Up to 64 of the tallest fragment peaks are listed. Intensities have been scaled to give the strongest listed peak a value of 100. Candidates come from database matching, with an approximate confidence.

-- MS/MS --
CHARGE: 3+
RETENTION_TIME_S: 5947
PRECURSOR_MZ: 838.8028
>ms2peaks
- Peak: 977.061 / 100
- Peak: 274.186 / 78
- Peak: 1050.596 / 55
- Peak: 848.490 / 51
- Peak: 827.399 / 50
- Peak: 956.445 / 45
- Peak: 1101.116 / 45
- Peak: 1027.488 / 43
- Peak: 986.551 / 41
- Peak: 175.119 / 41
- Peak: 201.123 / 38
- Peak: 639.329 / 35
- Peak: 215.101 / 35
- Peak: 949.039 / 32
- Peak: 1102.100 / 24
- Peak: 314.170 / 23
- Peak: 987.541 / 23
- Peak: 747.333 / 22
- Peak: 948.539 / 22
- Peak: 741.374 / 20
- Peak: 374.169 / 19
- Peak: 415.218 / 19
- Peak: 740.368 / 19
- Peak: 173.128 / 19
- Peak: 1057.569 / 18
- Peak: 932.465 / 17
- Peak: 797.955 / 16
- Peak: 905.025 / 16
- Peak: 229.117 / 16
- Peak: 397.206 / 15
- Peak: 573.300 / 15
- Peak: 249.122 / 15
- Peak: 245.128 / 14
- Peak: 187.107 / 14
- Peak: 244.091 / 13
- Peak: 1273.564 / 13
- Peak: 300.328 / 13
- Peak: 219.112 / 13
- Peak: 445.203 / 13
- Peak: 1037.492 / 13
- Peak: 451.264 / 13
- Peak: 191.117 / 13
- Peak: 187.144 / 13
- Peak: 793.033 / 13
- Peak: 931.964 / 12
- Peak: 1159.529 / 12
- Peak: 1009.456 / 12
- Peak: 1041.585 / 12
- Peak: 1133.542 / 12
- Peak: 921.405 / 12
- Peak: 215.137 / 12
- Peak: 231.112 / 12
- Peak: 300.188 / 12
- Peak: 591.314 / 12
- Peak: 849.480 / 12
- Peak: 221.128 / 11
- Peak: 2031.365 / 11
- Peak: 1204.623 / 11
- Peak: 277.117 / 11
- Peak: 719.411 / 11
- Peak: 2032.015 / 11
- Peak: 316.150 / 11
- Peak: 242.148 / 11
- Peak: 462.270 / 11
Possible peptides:
* VDVTFGSLTSAALGLEPVVLRDVR [90%]
PTMs: none
Molecular formula: C112H188N30O35
Monoisotopic mass: 2513.3853 Da
Mass error: +0.5 ppm
Matched intensity: 42%
Protein match: HAUS augmin-like complex subunit 5 (HAUS5, O94927)
Position in protein: 166-189
Observed mass: 2513.387 Da
Matched peaks: y(19)²⁺ (977.061) | y(2) (274.186) | y(20)²⁺ (1050.596) | y(16)²⁺ (848.490) | y(21)²⁺ (1101.116) | y(1) (175.119) | b(2) (215.101) | y(18)²⁺+i (949.039) | b(3) (314.170) | y(18)²⁺ (948.539) | b(4) (415.218) | y(15)²⁺ (797.955) | y(17)²⁺ (905.025) | b(4)-H2O (397.206) | a(2) (187.107) | y(20)-H2O²⁺ (1041.585) | DVT internal (316.150) | ALG internal (242.148)

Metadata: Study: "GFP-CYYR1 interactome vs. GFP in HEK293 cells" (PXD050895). This sample is of Homo sapiens origin. Conditions of this sample: strain: HEK293; material: cell lysate; extract: GFP-Trap affinity pull-down. Cleaved with trypsin. The instrument in this experiment was Q Exactive HF-X; ions were fragmented by HCD.